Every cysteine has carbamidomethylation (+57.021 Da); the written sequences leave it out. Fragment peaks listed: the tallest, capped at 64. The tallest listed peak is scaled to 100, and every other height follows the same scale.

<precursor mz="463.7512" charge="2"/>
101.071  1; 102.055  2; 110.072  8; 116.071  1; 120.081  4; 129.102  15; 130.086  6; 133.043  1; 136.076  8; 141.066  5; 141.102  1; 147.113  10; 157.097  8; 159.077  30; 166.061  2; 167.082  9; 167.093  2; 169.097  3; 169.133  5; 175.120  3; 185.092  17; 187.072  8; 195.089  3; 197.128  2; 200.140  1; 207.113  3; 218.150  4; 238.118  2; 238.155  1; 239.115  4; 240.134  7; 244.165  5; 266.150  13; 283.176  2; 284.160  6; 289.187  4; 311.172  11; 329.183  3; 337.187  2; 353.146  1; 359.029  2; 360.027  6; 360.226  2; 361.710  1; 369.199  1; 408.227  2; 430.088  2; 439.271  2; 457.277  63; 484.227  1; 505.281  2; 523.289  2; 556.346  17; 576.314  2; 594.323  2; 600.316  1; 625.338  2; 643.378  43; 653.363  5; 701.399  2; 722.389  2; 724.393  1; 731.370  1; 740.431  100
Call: DAPSVPAAAK - 99%
Mods: none
Chemical formula: C40H67N11O14
Monoisotopic mass: 925.4869 Da
Error: +1.0 ppm
Matched intensity: 80%
Bonds covered: 8 of 9
Protein: Cation/H+ exchanger transmembrane domain-containing protein (Tb11.03.0300, Q387G6)
Species: Trypanosoma brucei
Labelled peaks: 129.102 is y1-H2O; 130.086 is y1-NH3; 141.102 is internal AP-CO; 147.113 is y1; 157.097 is internal PS-CO; 159.077 is a2; 167.082 is internal PS-H2O; 169.097 is internal AP; 169.133 is internal VP-CO; 185.092 is internal PS; 187.072 is b2; 197.128 is internal VP; 200.140 is y2-H2O; 218.150 is y2; 240.134 is internal PAA; 266.150 is internal PSV-H2O; 284.160 is internal PSV; 289.187 is y3; 311.172 is internal PAAA; 353.146 is b4-H2O; 360.226 is y4; 361.710 is y8-H2O^2+; 457.277 is y5; 523.289 is internal PSVPAA; 556.346 is y6; 643.378 is y7; 740.431 is y8

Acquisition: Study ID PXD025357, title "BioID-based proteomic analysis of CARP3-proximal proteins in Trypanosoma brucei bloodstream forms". Origin (species): Trypanosoma brucei. Sample conditions: material: cells; time: bloodstream form. The enzyme used for digestion was trypsin. Measurements were performed with Q Exactive as the instrument. The software merged each recognised isotope cluster into one peak at charge 1.